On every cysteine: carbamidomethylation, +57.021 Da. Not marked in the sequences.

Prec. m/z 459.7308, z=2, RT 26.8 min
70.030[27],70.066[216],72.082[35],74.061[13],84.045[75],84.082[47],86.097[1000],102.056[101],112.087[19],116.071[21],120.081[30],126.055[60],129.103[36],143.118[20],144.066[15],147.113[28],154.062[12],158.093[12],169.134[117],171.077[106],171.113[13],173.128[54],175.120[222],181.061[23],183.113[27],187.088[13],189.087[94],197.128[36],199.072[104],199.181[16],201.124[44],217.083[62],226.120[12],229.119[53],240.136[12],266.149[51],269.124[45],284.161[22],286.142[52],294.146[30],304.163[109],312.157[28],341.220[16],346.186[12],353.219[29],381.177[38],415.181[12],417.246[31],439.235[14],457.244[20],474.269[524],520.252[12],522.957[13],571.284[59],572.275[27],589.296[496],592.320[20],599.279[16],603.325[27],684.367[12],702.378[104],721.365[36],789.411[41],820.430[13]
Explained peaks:
| m/z | ion |
|---|---|
| 175.120 | y1 +R |
| 304.163 | y2 +E |
| 417.246 | y3 +L |
| 474.269 | y4 +G |
| 589.296 | y5 +D |
| 702.378 | y6 +L |
| 789.411 | y7 +S |
| 217.083 | b2 +ES |
| 158.093 | y1-NH3 |
| 457.244 | y4-NH3 |
| 571.284 | y5-H2O |
| 572.275 | y5-NH3 |
| 286.142 | y5-H2O²⁺ |
| 684.367 | y6-H2O |
| 199.072 | b2-H2O |
| 312.157 | b3-H2O |
| 102.056 | a1 |
| 189.087 | a2 |
| 143.118 | internal-GL-CO |
| 171.113 | internal-GL |
| 173.128 | internal-SL-CO |
| 183.113 | internal-SL-H2O |
| 201.124 | internal-SL |
| 229.119 | internal-LD |
| 415.181 | internal-DGLE |
| 84.045 | immonium E-H2O |
| 86.097 | immonium L/I |
| 112.087 | immonium R-NH3 |
Leading candidate: ESLDGLER
Confidence: 99%
Modified residues: none
Elemental formula: C37H63N11O16
Calculated mass: 917.4454 Da
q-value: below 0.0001
Protein match: Thioesterase domain-containing protein (FUG_LOCUS511814, A0A4E9EJC0)
Species: Gibberella zeae

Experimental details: The sample analysed here came from Fusarium graminearum. Sample details: extract: stress granule-enriched fraction. Enzyme: trypsin. Tandem mass spectra were obtained on Q Exactive.